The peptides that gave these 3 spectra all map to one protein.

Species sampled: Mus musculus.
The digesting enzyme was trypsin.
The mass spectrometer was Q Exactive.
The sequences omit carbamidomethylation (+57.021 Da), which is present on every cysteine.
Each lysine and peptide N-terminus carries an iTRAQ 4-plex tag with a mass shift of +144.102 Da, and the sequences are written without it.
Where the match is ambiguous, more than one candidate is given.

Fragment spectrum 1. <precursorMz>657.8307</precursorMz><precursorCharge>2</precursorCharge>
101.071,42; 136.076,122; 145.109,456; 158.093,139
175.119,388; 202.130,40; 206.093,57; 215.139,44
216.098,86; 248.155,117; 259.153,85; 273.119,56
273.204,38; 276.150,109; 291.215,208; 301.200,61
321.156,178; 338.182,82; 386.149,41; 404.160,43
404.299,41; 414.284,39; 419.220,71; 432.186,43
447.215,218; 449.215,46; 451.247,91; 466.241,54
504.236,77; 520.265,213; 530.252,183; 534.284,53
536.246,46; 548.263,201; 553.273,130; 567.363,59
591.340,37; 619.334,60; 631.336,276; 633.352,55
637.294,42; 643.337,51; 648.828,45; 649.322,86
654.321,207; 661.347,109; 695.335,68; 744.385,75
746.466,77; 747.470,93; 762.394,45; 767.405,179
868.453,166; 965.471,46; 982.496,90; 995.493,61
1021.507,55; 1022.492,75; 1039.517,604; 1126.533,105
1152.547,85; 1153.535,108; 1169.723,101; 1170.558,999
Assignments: imm(Q) 101.071, imm(Y) 136.076, intact tag 145.109, y1-NH3 158.093, y1 175.119, internal TL 215.139, internal NT 216.098, a1 248.155, internal GNT 273.119, b1 276.150, y2-NH3 321.156, y2 338.182, a3 419.220, b3 447.215, y3-NH3 449.215, y3 466.241, y9²⁺ 520.265, b4-H2O 530.252, y4-NH3 536.246, b4 548.263, y4 553.273, a5 633.352, y5-NH3 637.294, b5-H2O 643.337, prec-H2O²⁺ 648.828, prec-NH3²⁺ 649.322, y5 654.321, b5 661.347, b6-H2O 744.385, b6 762.394, y6 767.405, y7 868.453, y8-NH3 965.471, y8 982.496, y9-H2O 1021.507, y9-NH3 1022.492, y9 1039.517
Interpretation: MGNTLTSQYR (prob. 99%)

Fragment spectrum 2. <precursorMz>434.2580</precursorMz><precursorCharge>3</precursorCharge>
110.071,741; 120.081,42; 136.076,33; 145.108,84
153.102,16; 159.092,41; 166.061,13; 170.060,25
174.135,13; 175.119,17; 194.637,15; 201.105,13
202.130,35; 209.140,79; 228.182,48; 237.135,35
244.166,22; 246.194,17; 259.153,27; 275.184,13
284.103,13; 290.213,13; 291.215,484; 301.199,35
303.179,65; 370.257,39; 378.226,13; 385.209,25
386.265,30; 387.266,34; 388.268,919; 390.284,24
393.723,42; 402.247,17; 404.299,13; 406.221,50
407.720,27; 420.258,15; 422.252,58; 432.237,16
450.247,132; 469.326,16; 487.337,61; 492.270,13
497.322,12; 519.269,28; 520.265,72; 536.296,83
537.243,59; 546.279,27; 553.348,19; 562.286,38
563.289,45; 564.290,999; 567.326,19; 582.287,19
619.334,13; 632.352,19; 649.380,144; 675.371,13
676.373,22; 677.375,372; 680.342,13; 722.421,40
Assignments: imm(H) 110.071, imm(F) 120.081, intact tag 145.108, a1 174.135, y2²⁺ 194.637, b1 202.130, internal HV-CO 209.140, internal HV 237.135, a2 275.184, y1 291.215, b2 303.179, y2-H2O 370.257, y2 388.268, b6²⁺ 407.720, a3 422.252, b3-H2O 432.237, b3 450.247, y3-H2O 469.326, y3 487.337, a4 536.296, b4-H2O 546.279, b4 564.290, a5 649.380, b5 677.375
Interpretation: GTFNIHVPK (prob. 99%)

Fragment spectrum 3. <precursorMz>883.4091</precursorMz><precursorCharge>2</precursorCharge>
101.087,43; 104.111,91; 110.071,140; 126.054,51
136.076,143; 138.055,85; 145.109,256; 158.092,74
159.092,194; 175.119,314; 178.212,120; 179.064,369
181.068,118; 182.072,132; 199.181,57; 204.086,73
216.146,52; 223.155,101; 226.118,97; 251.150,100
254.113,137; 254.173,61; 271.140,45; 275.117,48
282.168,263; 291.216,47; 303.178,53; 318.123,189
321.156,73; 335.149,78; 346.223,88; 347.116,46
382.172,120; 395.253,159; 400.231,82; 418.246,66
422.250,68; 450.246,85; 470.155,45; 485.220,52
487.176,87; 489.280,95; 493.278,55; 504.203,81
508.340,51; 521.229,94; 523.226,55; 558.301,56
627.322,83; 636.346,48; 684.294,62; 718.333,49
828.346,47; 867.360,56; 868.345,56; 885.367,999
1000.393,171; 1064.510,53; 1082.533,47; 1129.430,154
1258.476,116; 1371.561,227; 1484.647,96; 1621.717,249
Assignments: imm(H) 110.071, imm(Y) 136.076, intact tag 145.109, y1-NH3 158.092, imm(W) 159.092, y1 175.119, a1 254.173, b1 282.168, y2-NH3 318.123, y2 335.149, internal WC 347.116, b2 395.253, y3-NH3 504.203, b3 508.340, y3 521.229, y4 684.294, y6 828.346, y7-H2O 867.360, y7-NH3 868.345, y7 885.367, y8 1000.393, b9-H2O 1064.510, b9 1082.533, y9 1129.430, y10 1258.476, y11 1371.561, y12 1484.647
Interpretation: HLLEEDGGSYWCR (prob. 99%)

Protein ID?
Embigin (Emb, P21995).

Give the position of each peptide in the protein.
MGNTLTSQYR (122-131), GTFNIHVPK (154-162), HLLEEDGGSYWCR (229-241).

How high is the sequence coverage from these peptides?
Out of 330 residues, 32; that is 10%.